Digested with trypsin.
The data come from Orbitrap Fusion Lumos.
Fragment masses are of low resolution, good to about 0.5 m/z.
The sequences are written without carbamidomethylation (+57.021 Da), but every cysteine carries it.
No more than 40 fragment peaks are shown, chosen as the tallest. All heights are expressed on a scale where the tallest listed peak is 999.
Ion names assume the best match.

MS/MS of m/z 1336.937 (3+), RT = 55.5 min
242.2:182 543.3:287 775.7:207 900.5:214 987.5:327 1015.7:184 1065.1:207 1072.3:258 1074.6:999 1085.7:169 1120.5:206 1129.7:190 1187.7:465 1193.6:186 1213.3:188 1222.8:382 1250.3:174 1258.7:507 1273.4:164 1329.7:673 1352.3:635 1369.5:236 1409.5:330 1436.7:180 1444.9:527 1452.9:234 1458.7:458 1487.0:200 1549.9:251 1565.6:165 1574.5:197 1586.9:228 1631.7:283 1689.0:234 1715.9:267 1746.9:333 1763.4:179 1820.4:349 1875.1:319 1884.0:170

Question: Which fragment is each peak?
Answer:
ion	m/z
y5	543.3
y9	900.5
y10 +S	987.5
y11 +S	1074.6
y12 +I	1187.7
y13 +A	1258.7
y14 +A	1329.7
y15 +E	1458.7
y16 +K	1586.9
y17 +E	1715.9
y19^2+ +WQ	1015.7
y20^2+ +I	1072.3
y21^2+ +D	1129.7
y23^2+ +GE	1222.8
y26^2+ +GSD	1352.3
y27^2+ +D	1409.5
y28^2+ +A	1444.9
y30^2+ +EE	1574.5
y31^2+ +D	1631.7
y32^2+ +D	1689.0
y33^2+ +D	1746.9
y34^2+ +F	1820.4
b2 +IQ	242.2
b9	1120.5
b14	1565.6

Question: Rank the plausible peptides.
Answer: {"IQQFDDDEEADGSDGEDIWQEKEAAISSGTAQPTAVR": "99%"}

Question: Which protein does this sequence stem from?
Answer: Serine/threonine-protein phosphatase 6 regulatory subunit 1 isoform X1 (PPP6R1, A0A6J0TJ90), residues 629 to 665.

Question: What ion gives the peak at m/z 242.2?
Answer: The ion observed at m/z 242.2 is b2. It represents the first 2 residues (IQ), charge 1+.

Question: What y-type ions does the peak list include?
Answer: y5, y9, y10, y11, y12, y13, y14, y15, y16, y17, y19, y20, y21, y23, y26, y27, y28, y30, y31, y32, y33 and y34.